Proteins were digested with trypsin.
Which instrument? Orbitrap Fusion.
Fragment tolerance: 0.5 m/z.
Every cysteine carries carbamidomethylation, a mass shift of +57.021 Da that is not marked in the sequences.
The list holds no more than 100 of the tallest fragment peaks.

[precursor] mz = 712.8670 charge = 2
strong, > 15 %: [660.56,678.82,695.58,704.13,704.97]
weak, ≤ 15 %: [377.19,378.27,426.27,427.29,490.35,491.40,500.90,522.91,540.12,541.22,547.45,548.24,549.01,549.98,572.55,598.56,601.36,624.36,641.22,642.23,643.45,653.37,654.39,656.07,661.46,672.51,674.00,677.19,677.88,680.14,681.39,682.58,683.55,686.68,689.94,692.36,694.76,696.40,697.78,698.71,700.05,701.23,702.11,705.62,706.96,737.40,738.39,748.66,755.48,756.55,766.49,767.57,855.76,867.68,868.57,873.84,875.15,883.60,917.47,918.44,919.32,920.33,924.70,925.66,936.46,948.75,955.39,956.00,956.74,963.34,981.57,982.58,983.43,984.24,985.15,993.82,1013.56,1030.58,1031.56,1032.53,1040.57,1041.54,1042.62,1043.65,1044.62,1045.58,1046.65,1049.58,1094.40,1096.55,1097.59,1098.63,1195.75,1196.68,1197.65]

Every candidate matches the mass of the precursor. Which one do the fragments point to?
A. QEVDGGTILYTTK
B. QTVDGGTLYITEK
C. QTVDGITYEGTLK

Best fit: B

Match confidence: confident
Assigned peaks: 377.19 = y3, 490.35 = y4, 653.37 = y5, 766.49 = y6, 981.57 = y9, 1096.55 = y10, 427.29 = b4-NH3, 642.23 = b7-NH3, 918.44 = b9-NH3, 1031.56 = b10-NH3, 704.13 = parent-H2O^2+, 378.27 = y3 iso1, 654.39 = y5 iso1, 767.57 = y6 iso1, 919.32 = b9-NH3 iso1, 982.58 = y9 iso1, 1032.53 = b10-NH3 iso1, 1097.59 = y10 iso1